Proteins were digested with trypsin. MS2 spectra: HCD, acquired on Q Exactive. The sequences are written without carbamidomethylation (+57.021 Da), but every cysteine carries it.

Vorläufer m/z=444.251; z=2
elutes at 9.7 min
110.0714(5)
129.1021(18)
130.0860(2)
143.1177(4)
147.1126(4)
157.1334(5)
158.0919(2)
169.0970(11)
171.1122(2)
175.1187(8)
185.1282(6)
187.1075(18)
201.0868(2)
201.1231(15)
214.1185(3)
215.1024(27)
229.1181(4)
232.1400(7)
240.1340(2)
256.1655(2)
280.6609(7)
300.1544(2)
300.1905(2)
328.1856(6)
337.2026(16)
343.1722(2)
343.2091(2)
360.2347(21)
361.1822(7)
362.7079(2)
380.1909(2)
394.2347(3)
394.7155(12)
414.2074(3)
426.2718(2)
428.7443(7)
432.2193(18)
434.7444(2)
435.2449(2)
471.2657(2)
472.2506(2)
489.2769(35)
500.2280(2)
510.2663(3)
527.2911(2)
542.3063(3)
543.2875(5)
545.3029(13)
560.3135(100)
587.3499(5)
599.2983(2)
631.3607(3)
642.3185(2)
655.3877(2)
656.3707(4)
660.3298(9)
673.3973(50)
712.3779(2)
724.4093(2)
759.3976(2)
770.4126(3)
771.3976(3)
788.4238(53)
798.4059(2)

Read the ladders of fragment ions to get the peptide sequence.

The precursor ion (m/z 444.251, charge 2+) has a neutral mass of 886.487 Da.

y-ion ladder, read starting at the C-terminus, from H2O plus a proton (19.018):
y1 147.1126: +128.0948 = K
y3 360.2347: +213.1221 = a mass that would fit G + R, or N + V
y4 489.2769: +129.0422 = E
y5 560.3135: +71.0366 = A
y6 673.3973: +113.0838 = L/I
y7 788.4238: +115.0265 = D
The last y ion falls 99.07 short of MH+, which corresponds to V

b ladder from the N-terminus, baseline proton = 1.007:
b2 215.1024: +214.0951 = a mass that would fit D + V
b3 328.1856: +113.0832 = L/I

These steps get as far as VDLAE[gap 213.1221]K, leaving the gaps open. I and L are not distinguished.

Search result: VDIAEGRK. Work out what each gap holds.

213.1221: GR, 213.123 by calculation
Calculated mass 886.487 Da; observed 886.487 Da.

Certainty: 99%
Ion assignments: 129.1021 y1-H2O | 130.0860 y1-NH3 | 147.1126 y1 | 157.1334 int. IA-CO | 185.1282 int. IA | 187.1075 a2 | 201.0868 int. AE | 201.1231 int. DI-CO | 215.1024 b2 | 229.1181 int. DI | 280.6609 y5^2 | 300.1544 int. DIA | 300.1905 a3 | 328.1856 b3 | 337.2026 y6^2 | 343.1722 int. EGR | 343.2091 y3-NH3 | 360.2347 y3 | 394.7155 y7^2 | 414.2074 int. AEGR | 435.2449 p-H2O^2 | 471.2657 y4-H2O | 472.2506 y4-NH3 | 489.2769 y4 | 542.3063 y5-H2O | 543.2875 y5-NH3 | 560.3135 y5 | 655.3877 y6-H2O | 656.3707 y6-NH3 | 673.3973 y6 | 770.4126 y7-H2O | 771.3976 y7-NH3 | 788.4238 y7